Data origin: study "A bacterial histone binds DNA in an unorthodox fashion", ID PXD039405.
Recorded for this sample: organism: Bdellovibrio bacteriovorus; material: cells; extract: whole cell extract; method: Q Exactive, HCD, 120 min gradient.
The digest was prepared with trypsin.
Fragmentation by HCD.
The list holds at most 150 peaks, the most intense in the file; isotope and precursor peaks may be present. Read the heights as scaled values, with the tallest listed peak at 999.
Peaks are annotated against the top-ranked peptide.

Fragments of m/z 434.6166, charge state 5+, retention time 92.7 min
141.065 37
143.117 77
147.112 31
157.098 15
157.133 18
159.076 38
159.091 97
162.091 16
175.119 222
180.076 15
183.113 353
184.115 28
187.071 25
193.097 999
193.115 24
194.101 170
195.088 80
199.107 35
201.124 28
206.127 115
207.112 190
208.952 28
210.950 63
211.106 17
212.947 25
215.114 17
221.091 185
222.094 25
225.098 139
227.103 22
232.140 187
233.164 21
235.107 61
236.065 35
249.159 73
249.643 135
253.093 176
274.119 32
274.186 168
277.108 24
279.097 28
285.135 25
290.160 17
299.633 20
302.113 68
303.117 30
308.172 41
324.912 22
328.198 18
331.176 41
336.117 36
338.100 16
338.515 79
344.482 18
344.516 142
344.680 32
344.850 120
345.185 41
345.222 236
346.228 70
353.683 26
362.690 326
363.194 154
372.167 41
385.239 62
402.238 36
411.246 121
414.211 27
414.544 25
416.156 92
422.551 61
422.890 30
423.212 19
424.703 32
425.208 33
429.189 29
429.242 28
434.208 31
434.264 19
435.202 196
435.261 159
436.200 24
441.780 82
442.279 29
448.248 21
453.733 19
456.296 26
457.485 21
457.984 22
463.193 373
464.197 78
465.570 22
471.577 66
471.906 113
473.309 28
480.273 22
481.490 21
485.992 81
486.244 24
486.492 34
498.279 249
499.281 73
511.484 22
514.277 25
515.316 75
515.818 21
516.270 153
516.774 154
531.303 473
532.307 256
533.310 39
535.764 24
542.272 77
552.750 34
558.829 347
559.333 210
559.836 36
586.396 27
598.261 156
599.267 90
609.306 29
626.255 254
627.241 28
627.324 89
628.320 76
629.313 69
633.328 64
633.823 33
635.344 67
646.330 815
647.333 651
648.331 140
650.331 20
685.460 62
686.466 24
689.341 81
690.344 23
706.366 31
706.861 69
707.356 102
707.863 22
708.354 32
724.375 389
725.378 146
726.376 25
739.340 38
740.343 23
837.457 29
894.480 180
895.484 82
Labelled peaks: {"175.119": "y1", "274.186": "y2", "411.246": "y3", "206.127": "y3²⁺", "498.279": "y4", "249.643": "y4²⁺", "627.324": "y5", "724.375": "y6", "362.690": "y6²⁺", "837.457": "y7", "894.480": "y8", "516.270": "y9²⁺", "344.516": "y9³⁺", "633.328": "y11²⁺", "422.551": "y11³⁺", "706.861": "y12²⁺", "471.577": "y12³⁺", "609.306": "y15³⁺", "480.273": "y4-H2O", "706.366": "y6-H2O", "707.356": "y6-NH3", "353.683": "y6-H2O²⁺", "211.106": "b2-H2O", "463.193": "b4-H2O", "626.255": "b5-H2O", "739.340": "b6-H2O", "201.124": "a2", "308.172": "int HGL", "372.167": "int SFH", "414.211": "int HYL", "416.156": "int DHY", "429.189": "int SFHG", "344.850": "y9³⁺ 13C", "345.185": "y9³⁺ 13C2", "363.194": "y6²⁺ 13C", "422.890": "y11³⁺ 13C", "464.197": "b4-H2O 13C", "499.281": "y4 13C", "516.774": "y9²⁺ 13C", "708.354": "y6-NH3 13C", "725.378": "y6 13C", "726.376": "y6 13C2", "740.343": "b6-H2O 13C", "895.484": "y8 13C"}
Best match: EVDHYLFSFHGLPESHVR
Estimated probability: 99%
Modifications: none
Theoretical neutral mass: 2168.0439 Da
Precursor error: +1.2 ppm
Intensity explained: 33%
Backbone bonds with an ion: 12 of 17
Protein's organism: Bdellovibrio bacteriovorus